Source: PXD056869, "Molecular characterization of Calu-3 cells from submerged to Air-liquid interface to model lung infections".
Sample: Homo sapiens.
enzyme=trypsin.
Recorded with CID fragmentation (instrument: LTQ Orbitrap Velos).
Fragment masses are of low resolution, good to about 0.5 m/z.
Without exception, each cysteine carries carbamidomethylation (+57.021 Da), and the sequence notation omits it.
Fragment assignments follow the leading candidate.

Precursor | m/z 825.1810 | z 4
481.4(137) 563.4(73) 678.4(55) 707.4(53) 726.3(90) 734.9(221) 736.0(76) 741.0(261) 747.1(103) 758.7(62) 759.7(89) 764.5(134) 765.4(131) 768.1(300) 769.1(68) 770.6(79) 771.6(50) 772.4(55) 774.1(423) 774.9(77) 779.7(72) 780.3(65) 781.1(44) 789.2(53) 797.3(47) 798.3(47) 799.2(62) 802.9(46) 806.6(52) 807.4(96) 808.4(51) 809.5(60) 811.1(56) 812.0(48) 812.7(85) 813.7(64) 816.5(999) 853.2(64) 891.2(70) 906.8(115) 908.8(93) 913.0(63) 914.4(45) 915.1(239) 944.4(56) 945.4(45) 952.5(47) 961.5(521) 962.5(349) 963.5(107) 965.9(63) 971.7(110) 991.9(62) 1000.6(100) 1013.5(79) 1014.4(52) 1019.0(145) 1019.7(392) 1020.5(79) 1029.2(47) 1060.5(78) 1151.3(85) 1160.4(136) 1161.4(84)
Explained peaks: 563.4: y4, 678.4: y5 +D, 961.5: y7 +PW, 481.4: y7++, 1060.5: y8 +V, 741.0: b14++, 1000.6: b18++, 1019.7: y26+++ or y16-H2O++, 962.5: y7 M+1
Possible identities:
* ELGSGLALIHHNTHLCFVHTVPWDQLFR (confidence 99%)
Modifications: only the fixed ones; Molecular formula: C151H225N43O39S; Intensity explained: 25%; Backbone bonds with an ion: 6 of 27; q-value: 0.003; Protein's organism: Homo sapiens; Stretches of unproven order: E1-H14, L15-V18, H19-T20, P22-W23, Q25-R28